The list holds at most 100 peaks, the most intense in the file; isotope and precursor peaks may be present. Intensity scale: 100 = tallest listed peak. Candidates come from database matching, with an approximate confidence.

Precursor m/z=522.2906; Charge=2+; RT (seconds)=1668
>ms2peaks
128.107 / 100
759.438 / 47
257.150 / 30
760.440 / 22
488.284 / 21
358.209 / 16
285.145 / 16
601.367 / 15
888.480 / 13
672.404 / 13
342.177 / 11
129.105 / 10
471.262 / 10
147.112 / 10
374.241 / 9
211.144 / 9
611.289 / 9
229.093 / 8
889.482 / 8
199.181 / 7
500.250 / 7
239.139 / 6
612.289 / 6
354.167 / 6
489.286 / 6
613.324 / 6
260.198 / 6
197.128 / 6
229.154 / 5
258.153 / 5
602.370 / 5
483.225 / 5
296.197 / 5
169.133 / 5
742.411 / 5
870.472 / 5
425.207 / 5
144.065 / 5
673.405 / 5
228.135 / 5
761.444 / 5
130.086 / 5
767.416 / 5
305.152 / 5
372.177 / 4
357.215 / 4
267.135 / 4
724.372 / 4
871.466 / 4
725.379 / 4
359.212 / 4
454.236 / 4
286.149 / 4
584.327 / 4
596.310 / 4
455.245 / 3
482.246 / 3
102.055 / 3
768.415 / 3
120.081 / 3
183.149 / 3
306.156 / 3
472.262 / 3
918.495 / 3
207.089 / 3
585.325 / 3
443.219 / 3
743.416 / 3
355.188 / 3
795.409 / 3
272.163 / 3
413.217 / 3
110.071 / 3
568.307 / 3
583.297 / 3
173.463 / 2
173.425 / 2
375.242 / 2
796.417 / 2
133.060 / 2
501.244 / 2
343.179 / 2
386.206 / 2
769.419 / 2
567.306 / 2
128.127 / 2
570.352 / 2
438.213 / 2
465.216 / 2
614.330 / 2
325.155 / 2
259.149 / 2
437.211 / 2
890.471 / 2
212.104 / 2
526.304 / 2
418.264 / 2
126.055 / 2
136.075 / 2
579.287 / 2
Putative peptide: (ac)-LESAINNLK, 85%; alternatively other, 15%
Calculated mass: 1042.5659 Da | Mass error: +0.7 ppm | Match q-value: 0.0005 | Measured neutral mass: 1042.567 Da
Annotated peaks: y1 (147.11) | y2 (260.20) | y3 (374.24) | y4 (488.28) | y5 (601.37) | y6 (672.40) | y7 (759.44) | y8 (888.48) | b2 (285.15) | b3 (372.18) | b4 (443.22) | y1-NH3 (130.09) | y3-NH3 (357.22) | y4-NH3 (471.26) | y7-NH3 (742.41) | y8-H2O (870.47) | b2-H2O (267.14) | b3-H2O (354.17) | b4-H2O (425.21) | a1 (128.11) | a2 (257.15) | internal-IN (228.14) | internal-NN (229.09) | internal-SAI (272.16) | internal-INN (342.18) | internal-SAIN (386.21) | internal-AINN (413.22) | E immonium (102.06) | a2 iso1 (258.15) | b2 iso1 (286.15) | internal-INN iso1 (343.18) | y3 iso1 (375.24) | y4-NH3 iso1 (472.26) | y4 iso1 (489.29) | y5 iso1 (602.37) | y6 iso1 (673.41) | y7-NH3 iso1 (743.42) | y7 iso1 (760.44) | y7 iso2 (761.44) | y8 iso1 (889.48)

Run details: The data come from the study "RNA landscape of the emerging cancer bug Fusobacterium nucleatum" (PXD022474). Material from Fusobacterium nucleatum subsp. nucleatum ATCC 23726 was analysed. Experimental condition: strain: ATCC 23726. enzyme=trypsin. Fragmentation by HCD; spectra measured on Orbitrap Fusion.